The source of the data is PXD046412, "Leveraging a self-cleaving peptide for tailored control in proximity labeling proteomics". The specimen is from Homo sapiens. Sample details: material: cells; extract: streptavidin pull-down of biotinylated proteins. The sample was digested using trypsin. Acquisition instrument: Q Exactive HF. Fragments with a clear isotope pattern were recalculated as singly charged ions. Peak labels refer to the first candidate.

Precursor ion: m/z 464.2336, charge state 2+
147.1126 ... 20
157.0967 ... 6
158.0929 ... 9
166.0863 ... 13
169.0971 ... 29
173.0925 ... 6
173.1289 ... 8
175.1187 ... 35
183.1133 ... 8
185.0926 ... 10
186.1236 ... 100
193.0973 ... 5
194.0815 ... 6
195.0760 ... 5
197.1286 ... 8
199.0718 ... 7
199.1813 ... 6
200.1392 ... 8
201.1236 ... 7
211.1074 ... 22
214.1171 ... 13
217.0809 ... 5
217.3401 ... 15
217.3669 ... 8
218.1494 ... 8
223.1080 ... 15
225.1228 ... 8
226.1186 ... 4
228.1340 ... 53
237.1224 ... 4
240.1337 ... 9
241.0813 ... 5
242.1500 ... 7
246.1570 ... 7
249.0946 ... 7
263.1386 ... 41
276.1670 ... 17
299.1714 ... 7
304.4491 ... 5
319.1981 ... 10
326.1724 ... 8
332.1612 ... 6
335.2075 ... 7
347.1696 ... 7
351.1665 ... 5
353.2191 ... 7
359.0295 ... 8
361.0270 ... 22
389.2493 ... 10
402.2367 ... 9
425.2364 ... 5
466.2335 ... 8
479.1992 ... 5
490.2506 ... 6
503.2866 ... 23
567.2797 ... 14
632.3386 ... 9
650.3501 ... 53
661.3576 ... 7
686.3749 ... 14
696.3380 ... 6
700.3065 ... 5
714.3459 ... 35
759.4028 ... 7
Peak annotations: 147.1126 -> y1; 218.1494 -> y2; 319.1981 -> y3; 466.2335 -> y4; 567.2797 -> y5; 714.3459 -> y6; 214.1171 -> b2; 200.1392 -> y2-H2O; 201.1236 -> y2-NH3; 402.2367 -> y4-CH4SO; 650.3501 -> y6-CH4SO; 696.3380 -> y6-H2O; 186.1236 -> a2
Assignment: NVFTM[Oxidation]TAK
ID confidence: very strong
Lower-ranked matches: none close
Mods: oxidation on M5; Chemical formula: C40H66N10O13S; Calculated monoisotopic mass: 926.4532 Da; Share of listed intensity explained: 34%; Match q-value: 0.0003; Observed mass: 926.453 Da; Order not fixed by the main ion series: N1-V2